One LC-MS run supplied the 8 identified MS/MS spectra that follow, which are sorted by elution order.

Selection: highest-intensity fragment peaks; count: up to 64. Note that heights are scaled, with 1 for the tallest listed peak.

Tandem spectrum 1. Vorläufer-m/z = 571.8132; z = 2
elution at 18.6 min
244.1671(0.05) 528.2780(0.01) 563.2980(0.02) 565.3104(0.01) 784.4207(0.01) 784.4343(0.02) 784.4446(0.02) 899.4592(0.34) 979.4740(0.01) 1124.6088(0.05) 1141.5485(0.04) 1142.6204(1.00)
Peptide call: REIEAGKDPK
Probability: 0.90
Molecular formula: C48H83N15O17
Precursor error: +2.4 ppm
Share of listed intensity explained: 92%
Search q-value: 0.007
Assignments: y2 244.17, b4 528.28, b7 784.43, b8 899.46, b9-NH3 979.47, parent-NH3(2+) 563.30, parent 1142.62

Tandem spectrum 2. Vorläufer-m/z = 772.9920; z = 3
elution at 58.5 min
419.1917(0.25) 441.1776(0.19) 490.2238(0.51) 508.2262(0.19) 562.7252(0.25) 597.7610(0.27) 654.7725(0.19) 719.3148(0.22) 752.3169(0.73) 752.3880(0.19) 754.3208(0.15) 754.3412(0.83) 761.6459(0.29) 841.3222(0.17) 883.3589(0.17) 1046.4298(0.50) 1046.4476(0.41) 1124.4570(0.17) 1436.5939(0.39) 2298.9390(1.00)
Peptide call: THLGSEEYEFNEEDFADER
Probability: 0.90
Molecular formula: C99H137N25O40
Precursor error: +3.8 ppm
Share of listed intensity explained: 53%
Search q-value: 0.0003
Assignments: y3 419.19, y4 490.22, y6 752.32, y7(2+) 441.18, y9 1124.46, y9(2+) 562.73, b7 754.34, b9 1046.45, b12 1436.59

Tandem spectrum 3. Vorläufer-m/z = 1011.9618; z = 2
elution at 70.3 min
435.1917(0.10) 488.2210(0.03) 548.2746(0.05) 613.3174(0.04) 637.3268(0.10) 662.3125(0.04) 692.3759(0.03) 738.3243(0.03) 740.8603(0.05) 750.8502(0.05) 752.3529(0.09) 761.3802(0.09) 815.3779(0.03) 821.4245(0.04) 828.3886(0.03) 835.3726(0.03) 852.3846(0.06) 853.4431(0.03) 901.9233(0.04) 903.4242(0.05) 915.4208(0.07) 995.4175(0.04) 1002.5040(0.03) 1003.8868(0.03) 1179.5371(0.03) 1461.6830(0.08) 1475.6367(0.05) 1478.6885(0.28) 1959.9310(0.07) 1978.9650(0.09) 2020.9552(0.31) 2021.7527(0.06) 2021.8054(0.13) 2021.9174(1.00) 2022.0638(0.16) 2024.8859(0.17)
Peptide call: GYVDINDAM(ox)LYDFQQSK
Probability: 0.99
Molecular formula: C89H131N21O31S
Precursor error: +2.5 ppm
Share of listed intensity explained: 19%
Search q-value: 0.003
Assignments: y5 637.33, y6 752.35, y7 915.42, y12 1475.64, y12(2+) 738.32, y14(2+) 852.38, y15(2+) 901.92, b4 435.19, b5 548.27, b6 662.31, b9 995.42

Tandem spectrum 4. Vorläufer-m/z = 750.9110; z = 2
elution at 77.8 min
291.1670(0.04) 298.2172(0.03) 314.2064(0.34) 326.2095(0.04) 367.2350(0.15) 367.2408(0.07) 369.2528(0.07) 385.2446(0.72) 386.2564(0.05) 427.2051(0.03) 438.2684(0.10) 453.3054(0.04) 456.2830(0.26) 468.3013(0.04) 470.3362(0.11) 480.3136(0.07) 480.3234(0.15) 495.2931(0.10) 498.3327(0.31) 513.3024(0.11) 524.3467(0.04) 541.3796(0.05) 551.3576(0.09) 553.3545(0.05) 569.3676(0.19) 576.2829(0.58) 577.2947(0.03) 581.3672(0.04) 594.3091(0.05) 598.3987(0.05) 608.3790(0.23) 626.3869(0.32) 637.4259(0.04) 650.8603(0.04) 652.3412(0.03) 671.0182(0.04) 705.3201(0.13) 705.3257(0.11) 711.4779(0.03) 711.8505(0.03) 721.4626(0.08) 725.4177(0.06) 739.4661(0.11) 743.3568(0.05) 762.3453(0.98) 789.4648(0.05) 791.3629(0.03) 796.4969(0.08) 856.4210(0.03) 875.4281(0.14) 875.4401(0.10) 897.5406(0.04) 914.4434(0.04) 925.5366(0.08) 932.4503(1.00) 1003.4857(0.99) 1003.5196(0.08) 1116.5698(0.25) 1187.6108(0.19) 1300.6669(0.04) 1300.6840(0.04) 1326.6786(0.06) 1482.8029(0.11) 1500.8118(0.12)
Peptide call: SILAIAGLGEPGMSGK
Probability: 0.99
Molecular formula: C65H113N17O21S
Precursor error: +3.8 ppm
Share of listed intensity explained: 78%
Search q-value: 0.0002
Assignments: y3 291.17, y6 576.28, y7 705.33, y8 762.35, y9 875.43, y10 932.45, y11 1003.49, y12 1116.57, y13 1187.61, y13(2+) 594.31, y14 1300.68, y14(2+) 650.86, b3 314.21, b4 385.24, b5 498.33, b6 569.37, b7 626.39, b8 739.47, b9 796.50, b10 925.54, y10-H2O 914.44, b4-H2O 367.24, b5-H2O 480.31, b6-H2O 551.36, b7-H2O 608.38, b8-H2O 721.46, a5 470.34, a8 711.48, a10 897.54, parent 1500.81, internal LAIA 369.25

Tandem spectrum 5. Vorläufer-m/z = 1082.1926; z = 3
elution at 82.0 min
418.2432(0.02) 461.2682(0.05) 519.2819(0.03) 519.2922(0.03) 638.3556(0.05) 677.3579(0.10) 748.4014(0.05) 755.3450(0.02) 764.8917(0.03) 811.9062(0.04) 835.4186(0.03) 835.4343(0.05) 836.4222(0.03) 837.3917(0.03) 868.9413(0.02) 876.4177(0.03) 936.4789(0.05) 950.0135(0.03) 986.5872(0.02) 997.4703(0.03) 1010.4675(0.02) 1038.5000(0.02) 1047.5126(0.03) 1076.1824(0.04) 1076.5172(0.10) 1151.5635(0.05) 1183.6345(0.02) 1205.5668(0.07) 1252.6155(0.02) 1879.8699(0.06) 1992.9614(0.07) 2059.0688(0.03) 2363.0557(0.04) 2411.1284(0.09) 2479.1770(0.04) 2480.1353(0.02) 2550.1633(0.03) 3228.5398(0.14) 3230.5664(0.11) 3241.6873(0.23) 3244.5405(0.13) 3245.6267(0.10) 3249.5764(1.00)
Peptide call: (pyro)-QQASSAGHISNTMNVIQEITSQTSAGTTATAR
Probability: 0.90
Molecular formula: C131H218N42O52S
Precursor error: +4.1 ppm
Share of listed intensity explained: 29%
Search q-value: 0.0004
Assignments: y4 418.24, y5 519.29, y7 677.36, y8 748.40, y9 835.43, y10 936.48, y12 1151.56, y13 1252.62, y16(2+) 811.91, b15(2+) 755.35, b18 1879.87, b19 1992.96, b20(2+) 1047.51, b23(2+) 1205.57, b20-H2O(2+) 1038.50, b24-H2O 2479.18, b24-NH3 2480.14, b25-H2O 2550.16, parent-H2O(3+) 1076.18, parent-NH3(3+) 1076.52

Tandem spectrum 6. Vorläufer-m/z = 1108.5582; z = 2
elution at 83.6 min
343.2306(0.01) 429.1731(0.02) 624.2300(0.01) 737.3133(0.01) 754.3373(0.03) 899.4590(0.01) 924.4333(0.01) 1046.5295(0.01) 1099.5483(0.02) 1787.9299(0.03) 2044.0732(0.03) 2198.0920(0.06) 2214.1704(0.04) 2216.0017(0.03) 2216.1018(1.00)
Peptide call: QGDQPDLGLFVFNQGEQPVK
Probability: 0.90
Molecular formula: C99H150N26O32
Precursor error: +4.9 ppm
Share of listed intensity explained: 88%
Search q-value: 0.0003
Assignments: y3 343.23, y8 899.46, y9 1046.53, y16 1787.93, b4 429.17, b7 754.34, b9 924.43, b6-NH3 624.23, b7-NH3 737.31, parent-H2O(2+) 1099.55, parent 2216.10

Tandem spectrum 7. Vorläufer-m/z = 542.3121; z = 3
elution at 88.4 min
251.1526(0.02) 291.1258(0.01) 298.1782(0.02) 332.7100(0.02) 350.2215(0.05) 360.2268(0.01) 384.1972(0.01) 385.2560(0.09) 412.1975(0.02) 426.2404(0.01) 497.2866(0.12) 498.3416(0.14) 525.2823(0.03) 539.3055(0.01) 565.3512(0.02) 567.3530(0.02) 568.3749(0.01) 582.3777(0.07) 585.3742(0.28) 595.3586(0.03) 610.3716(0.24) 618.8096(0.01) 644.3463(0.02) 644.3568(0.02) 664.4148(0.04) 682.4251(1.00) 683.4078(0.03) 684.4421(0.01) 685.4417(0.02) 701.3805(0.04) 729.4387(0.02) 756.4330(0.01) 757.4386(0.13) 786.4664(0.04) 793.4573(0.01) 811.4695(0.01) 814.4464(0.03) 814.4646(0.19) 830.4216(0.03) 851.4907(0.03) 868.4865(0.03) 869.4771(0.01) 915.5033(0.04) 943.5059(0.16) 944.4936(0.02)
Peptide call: LHVFLFGEPSLLPR
Probability: 0.99
Molecular formula: C79H121N19O18
Precursor error: +0.5 ppm
Share of listed intensity explained: 84%
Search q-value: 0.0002
Assignments: y3 385.26, y4 498.34, y5 585.37, y6 682.43, y7 811.47, y8 868.49, y13(2+) 756.43, b2 251.15, b3 350.22, b4 497.29, b5 610.37, b6 757.44, b7 814.46, b8 943.51, y6-H2O 664.41, y6-H2O(2+) 332.71, y7-H2O 793.46, y8-NH3(2+) 426.24, a5 582.38, a7 786.47, internal PSL 298.18, internal VFL 360.23

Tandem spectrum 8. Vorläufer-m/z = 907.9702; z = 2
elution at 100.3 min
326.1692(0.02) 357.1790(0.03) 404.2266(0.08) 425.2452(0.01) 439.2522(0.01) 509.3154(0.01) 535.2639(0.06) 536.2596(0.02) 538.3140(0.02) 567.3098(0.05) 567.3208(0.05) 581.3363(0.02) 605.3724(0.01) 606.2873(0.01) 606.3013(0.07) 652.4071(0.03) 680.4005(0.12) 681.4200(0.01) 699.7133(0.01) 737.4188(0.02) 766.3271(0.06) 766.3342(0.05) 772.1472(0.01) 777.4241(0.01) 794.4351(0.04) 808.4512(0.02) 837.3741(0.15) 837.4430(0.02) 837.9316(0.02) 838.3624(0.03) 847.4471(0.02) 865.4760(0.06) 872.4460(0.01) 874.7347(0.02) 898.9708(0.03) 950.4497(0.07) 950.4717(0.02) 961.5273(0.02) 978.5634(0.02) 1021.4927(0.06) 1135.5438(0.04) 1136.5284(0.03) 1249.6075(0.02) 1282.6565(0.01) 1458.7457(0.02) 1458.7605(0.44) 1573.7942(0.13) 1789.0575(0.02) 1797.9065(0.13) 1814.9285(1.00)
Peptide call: AAVDPLLNALAC(cam)AMGTAR
Probability: 0.99
Molecular formula: C76H131N23O24S2
Precursor error: +4.4 ppm
Share of listed intensity explained: 80%
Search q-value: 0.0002
Assignments: y4 404.23, y5 535.26, y6 606.30, y7 766.33, y8 837.37, y9 950.45, y10 1021.49, y11 1135.54, y14 1458.76, y15 1573.79, y17(2+) 872.45, b4 357.18, b6 567.31, b7 680.40, b8 794.44, b9 865.48, b10 978.56, b8-NH3 777.42, b10-NH3 961.53, a7 652.41, parent-H2O(2+) 898.97, parent 1814.93, internal DPL 326.17, internal DPLL 439.25

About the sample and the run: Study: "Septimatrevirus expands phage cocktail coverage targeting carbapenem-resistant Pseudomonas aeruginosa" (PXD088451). Digested with trypsin. Instrument | timsTOF HT.